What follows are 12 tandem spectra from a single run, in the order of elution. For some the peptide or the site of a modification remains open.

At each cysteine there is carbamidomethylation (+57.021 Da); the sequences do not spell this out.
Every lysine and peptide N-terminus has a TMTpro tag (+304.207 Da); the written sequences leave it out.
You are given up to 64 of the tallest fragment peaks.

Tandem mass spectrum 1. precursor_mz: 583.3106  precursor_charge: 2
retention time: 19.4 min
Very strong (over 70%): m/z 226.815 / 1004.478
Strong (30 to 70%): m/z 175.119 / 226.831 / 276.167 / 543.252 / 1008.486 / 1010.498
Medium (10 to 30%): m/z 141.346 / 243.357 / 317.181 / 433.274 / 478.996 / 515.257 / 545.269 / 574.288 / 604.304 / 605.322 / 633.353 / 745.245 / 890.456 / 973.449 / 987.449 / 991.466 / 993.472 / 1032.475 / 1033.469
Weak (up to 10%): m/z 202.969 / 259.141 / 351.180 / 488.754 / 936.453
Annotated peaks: [(175.119, "y(1)"), (276.167, "y(2)"), (604.304, "y(5)"), (433.274, "b(1)"), (633.353, "b(3)"), (890.456, "b(5)"), (259.141, "y(2)-NH3"), (515.257, "y(4)-H2O")]
Call: QEAQETR
How sure: probable
Close rivals: none

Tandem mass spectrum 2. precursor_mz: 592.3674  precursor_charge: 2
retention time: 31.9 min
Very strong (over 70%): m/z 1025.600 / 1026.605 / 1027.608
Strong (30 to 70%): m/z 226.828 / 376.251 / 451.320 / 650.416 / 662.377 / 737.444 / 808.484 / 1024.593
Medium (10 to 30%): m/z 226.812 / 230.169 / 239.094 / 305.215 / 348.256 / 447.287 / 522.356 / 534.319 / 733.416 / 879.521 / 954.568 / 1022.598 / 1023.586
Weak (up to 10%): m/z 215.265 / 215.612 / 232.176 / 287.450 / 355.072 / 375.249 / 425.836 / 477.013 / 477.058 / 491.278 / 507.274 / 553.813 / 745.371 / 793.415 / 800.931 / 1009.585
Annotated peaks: nothing assigned
Call: unidentified

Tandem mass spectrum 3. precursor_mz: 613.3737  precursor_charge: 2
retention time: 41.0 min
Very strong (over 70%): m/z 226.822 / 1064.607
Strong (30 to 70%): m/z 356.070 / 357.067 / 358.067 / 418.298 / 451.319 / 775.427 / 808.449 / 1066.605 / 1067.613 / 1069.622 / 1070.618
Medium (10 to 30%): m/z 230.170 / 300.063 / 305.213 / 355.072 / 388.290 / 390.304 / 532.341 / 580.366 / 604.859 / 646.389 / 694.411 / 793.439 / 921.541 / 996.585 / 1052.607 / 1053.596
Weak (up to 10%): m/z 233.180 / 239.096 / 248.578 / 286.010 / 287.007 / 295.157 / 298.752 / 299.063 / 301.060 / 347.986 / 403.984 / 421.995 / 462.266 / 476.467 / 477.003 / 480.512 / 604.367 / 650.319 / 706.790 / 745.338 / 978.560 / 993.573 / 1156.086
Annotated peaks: nothing assigned
Call: no reliable match

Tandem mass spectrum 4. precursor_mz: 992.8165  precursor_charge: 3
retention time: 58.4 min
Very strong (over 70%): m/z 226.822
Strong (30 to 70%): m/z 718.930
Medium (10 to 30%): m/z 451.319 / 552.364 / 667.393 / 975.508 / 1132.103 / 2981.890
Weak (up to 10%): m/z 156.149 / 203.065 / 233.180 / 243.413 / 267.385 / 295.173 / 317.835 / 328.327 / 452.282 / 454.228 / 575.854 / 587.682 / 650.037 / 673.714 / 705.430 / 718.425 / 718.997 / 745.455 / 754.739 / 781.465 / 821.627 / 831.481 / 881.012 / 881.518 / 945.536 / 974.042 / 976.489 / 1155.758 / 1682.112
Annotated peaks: [(452.282, "b(1)"), (295.173, "b(2) 2+"), (718.930, "b(8) 2+"), (831.481, "b(10) 2+"), (881.012, "b(11) 2+"), (945.536, "b(12) 2+"), (974.042, "b(13) 2+"), (881.518, "b(11) 2+ M+1")]
Call: FHTLSGGKPQVEGAEDYTDSDD
How sure: probable
Close rivals: none

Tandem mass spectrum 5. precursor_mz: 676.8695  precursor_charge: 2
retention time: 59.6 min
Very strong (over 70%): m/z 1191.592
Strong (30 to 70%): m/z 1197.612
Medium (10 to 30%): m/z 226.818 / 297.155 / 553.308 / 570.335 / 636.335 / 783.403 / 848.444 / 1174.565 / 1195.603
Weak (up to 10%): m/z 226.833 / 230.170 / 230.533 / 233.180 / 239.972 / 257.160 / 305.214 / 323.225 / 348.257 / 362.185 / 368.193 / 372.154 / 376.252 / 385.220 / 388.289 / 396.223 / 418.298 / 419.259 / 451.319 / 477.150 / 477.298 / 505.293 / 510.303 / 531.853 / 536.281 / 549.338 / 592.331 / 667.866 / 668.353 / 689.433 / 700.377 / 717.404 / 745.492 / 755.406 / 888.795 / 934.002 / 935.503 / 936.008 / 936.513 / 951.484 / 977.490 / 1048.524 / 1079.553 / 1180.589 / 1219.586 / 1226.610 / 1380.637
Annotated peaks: [(570.335, "y(5)"), (717.404, "y(6)"), (848.444, "y(7)"), (977.490, "y(8)"), (376.252, "b(1)"), (505.293, "b(2)"), (636.335, "b(3)"), (783.403, "b(4)"), (1079.553, "b(7)"), (257.160, "y(2)-NH3"), (385.220, "y(3)-NH3"), (553.308, "y(5)-NH3"), (700.377, "y(6)-NH3"), (348.257, "a(1)"), (477.298, "a(2)"), (755.406, "a(4)"), (667.866, "p-H2O 2+"), (668.353, "p-NH3 2+"), (297.155, "internal-PAQ"), (396.223, "internal-PAQV"), (305.214, "whole tag")]
Call: AEMFPAQVR
How sure: confident
Close rivals: none

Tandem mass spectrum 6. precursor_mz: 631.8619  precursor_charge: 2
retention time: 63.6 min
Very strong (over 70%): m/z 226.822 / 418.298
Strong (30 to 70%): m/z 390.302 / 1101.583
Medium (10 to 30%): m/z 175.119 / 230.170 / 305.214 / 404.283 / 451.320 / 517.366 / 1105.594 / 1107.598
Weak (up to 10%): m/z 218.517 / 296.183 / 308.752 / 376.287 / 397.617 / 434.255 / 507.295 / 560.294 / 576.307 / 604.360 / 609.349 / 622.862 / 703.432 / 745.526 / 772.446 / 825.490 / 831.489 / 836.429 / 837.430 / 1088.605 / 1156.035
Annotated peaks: [(175.119, "y(1)"), (560.294, "y(4)"), (772.446, "y(6)"), (604.360, "b(3)"), (703.432, "b(4)"), (831.489, "b(5)"), (1088.605, "b(7)"), (622.862, "p-H2O 2+"), (305.214, "whole tag")]
Call: GELVQWAR
How sure: likely
Close rivals: none

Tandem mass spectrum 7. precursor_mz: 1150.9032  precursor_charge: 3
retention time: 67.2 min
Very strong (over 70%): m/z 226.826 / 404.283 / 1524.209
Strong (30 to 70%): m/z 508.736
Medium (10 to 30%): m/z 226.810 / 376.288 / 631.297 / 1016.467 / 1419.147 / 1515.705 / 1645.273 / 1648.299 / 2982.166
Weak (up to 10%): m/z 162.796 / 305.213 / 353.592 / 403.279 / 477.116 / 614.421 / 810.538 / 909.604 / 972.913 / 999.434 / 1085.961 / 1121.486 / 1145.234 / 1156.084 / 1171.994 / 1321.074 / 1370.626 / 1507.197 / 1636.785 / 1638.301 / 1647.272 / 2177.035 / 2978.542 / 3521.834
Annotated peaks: [(631.297, "y(6)"), (1016.467, "y(9)"), (508.736, "y(9) 2+"), (972.913, "y(17) 2+"), (1085.961, "y(19) 2+"), (1121.486, "y(20) 2+"), (1171.994, "y(21) 2+"), (1321.074, "y(24) 2+"), (1370.626, "y(25) 2+"), (1419.147, "y(26) 2+"), (1524.209, "y(28) 2+"), (404.283, "b(1)"), (614.421, "b(3)"), (810.538, "b(5)"), (909.604, "b(6)"), (999.434, "y(9)-NH3"), (1515.705, "y(28)-NH3 2+"), (376.288, "a(1)"), (1145.234, "p-NH3 3+"), (305.213, "whole tag")]
Call: VPLPVVAQTAPEQQEENNADNRDNGGMPR
How sure: probable
Close rivals: none

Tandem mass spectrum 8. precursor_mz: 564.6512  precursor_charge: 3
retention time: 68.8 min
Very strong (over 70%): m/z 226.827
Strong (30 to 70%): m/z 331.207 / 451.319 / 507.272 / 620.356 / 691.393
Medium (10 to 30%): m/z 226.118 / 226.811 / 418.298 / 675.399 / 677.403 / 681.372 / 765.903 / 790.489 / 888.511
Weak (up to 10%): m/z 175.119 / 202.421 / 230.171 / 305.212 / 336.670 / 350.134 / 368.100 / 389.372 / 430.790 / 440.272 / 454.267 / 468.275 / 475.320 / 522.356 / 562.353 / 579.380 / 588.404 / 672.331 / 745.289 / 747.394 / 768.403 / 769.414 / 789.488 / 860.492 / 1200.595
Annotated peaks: [(175.119, "y(1)"), (331.207, "y(3)"), (672.331, "y(6)"), (336.670, "y(6) 2+"), (418.298, "b(1)"), (454.267, "b(5) 2+"), (681.372, "b(9) 2+"), (305.212, "whole tag")]
Call: LRGFELPEDVGR
How sure: possible
Close rivals: none

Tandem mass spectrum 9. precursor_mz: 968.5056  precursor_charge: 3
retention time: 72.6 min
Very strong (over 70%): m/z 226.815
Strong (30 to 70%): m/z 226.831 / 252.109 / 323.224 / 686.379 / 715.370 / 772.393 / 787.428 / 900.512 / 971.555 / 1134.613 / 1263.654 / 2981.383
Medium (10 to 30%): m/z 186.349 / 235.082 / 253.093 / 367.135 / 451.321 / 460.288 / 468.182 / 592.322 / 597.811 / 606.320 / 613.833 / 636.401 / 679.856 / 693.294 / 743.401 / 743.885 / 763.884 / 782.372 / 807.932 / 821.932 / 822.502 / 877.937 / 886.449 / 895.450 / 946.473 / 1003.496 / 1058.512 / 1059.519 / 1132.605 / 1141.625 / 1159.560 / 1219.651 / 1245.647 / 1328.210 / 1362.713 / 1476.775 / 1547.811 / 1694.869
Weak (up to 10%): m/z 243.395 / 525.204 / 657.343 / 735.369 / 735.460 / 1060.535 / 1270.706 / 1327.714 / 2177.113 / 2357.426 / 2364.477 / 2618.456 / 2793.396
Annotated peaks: [(451.321, "y(1)"), (636.401, "y(3)"), (735.460, "y(4)"), (822.502, "y(5)"), (782.372, "b(5)"), (895.450, "b(6)"), (1058.512, "b(7)"), (1159.560, "b(8)"), (1059.519, "b(7) M+1")]
Call: SMSDGIYTPLGEQGNNLSVGQK
How sure: probable
Close rivals: none

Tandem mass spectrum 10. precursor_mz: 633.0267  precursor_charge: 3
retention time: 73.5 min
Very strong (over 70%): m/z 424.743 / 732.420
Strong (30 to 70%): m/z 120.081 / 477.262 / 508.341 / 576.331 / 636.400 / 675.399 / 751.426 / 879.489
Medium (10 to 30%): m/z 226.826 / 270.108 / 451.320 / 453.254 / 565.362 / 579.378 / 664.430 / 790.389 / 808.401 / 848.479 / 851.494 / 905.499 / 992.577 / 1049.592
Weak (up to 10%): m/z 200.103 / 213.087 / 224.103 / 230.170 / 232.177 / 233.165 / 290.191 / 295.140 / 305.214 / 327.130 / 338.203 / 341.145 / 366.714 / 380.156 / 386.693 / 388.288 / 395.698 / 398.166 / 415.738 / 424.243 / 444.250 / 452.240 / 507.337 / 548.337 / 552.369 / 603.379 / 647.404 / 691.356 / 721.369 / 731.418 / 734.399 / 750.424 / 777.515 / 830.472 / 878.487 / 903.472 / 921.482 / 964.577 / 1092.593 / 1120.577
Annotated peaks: [(451.320, "y(1)"), (508.341, "y(2)"), (579.378, "y(3)"), (290.191, "y(3) 2+"), (879.489, "y(5)"), (992.577, "y(6)"), (905.499, "b(6)"), (305.214, "whole tag")]
Call: IDTAAELYHAGK
How sure: unlikely
Close rivals: none
Probably mixed in: DVDSSIAQIVNK [z=3] - y(2) 565.362, y(3) 664.430, b(4) 721.369, y(4) 777.515, b(5) 808.401, b(6) 921.482, b(8) 1120.577

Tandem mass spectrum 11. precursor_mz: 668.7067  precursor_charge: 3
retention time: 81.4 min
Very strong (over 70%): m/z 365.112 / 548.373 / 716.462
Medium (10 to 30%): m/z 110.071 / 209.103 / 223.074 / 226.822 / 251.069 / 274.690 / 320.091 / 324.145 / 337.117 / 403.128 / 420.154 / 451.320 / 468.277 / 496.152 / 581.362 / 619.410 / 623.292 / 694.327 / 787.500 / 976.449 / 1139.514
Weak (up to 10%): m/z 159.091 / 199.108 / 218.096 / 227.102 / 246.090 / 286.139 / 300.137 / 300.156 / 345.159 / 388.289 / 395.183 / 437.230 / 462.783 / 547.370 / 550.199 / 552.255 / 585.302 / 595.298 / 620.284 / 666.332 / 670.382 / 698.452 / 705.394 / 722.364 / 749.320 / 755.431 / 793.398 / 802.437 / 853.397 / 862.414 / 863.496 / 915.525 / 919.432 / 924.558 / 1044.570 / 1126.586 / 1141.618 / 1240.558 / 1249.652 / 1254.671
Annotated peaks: [(802.437, "y(7)"), (915.525, "y(8)"), (1044.570, "y(9)"), (1141.618, "y(10)"), (468.277, "b(1)"), (581.362, "b(2)"), (863.496, "b(5)")]
Call: YIPGQPELALNDLTR
How sure: likely
Close rivals: none
Probably mixed in: TLCVVQEGFPTYGGLEGGAMER [z=4] - y(6) 620.284, y(7) 749.320, y(8) 862.414, y(9) 919.432, y(10) 976.449, y(11) 1139.514, y(12) 1240.558

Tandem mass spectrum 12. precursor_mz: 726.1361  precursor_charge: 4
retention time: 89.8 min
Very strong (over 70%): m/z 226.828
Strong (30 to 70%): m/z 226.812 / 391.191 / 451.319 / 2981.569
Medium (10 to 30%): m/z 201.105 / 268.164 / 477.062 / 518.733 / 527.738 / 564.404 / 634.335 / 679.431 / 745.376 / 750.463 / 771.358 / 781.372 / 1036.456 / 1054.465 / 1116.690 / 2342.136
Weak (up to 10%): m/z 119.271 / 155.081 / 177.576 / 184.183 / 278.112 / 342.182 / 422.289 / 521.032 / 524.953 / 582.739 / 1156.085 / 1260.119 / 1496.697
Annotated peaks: [(451.319, "y(1)"), (564.404, "y(2)"), (679.431, "y(3)"), (750.463, "y(4)"), (1116.690, "y(8)"), (634.335, "b(3)"), (781.372, "b(4)"), (1054.465, "b(7)"), (1036.456, "b(7)-H2O"), (268.164, "internal-LPG"), (342.182, "internal-PML")]
Call: DDVM[+15.9949]GESLYNPMLPGIVADLK
How sure: probable
Close rivals: none

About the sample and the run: Digestion enzyme: trypsin. Tandem mass spectra were obtained on Orbitrap Fusion Lumos.